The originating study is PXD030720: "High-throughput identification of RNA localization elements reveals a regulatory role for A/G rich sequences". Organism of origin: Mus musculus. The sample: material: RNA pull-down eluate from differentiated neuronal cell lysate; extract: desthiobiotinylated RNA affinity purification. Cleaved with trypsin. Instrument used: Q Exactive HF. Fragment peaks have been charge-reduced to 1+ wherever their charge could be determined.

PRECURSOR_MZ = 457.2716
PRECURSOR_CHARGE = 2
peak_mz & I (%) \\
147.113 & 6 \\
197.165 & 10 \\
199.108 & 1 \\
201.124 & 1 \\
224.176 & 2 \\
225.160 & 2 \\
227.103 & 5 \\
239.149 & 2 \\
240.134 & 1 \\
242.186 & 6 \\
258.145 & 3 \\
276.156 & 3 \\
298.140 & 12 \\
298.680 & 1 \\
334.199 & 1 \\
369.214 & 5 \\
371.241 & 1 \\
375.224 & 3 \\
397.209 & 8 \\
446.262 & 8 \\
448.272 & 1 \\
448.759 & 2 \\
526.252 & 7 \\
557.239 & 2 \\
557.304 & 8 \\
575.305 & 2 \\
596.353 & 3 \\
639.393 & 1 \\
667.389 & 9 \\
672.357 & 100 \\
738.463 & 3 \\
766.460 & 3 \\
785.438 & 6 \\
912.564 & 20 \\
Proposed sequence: KIPEAVEK
Chance of being right: 0.99
Elemental formula: C41H72N10O13
Calculated mass: 912.5280 Da
Matched intensity: 71%
Cleavages seen: 7 of 7
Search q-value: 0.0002
Neutral mass: 912.529 Da
Order taken from the database: none
Ion assignments: 147.11 y1, 276.16 y2, 375.22 y3, 446.26 y4, 575.31 y5, 672.36 y6, 785.44 y7, 242.19 b2, 258.15 y2-H2O, 224.18 b2-H2O, 225.16 b2-NH3, 448.27 precursor-H2O 2+, 448.76 precursor-NH3 2+, 199.11 internal-PE-CO, 227.10 internal-PE, 298.14 internal-PEA, 397.21 internal-PEAV, 526.25 internal-PEAVE